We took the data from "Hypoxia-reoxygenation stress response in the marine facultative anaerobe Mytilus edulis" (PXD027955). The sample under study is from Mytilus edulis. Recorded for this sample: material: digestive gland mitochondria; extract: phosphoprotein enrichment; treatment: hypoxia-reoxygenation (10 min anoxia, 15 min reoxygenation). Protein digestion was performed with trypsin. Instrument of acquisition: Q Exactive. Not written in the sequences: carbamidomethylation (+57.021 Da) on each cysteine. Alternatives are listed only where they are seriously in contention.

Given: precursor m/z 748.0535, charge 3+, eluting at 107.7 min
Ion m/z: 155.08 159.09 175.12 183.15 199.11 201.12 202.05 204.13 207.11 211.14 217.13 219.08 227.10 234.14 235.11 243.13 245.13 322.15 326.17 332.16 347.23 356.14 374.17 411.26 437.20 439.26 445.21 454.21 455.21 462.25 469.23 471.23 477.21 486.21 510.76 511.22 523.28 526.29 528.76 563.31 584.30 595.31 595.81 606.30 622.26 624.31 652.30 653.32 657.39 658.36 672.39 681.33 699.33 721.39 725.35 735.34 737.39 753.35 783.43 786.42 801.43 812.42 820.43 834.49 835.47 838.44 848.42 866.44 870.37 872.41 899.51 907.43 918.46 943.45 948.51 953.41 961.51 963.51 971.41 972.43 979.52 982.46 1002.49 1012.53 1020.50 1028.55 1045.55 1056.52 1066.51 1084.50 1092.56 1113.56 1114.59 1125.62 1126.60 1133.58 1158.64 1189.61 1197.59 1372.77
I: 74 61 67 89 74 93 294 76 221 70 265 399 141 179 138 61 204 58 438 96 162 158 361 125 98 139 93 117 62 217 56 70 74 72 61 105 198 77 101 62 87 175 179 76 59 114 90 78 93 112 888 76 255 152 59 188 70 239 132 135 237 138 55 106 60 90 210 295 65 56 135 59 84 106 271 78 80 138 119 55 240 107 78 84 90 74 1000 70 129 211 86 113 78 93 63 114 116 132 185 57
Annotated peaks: none
Proposed peptides: not identified
Neutral mass: 2241.139 Da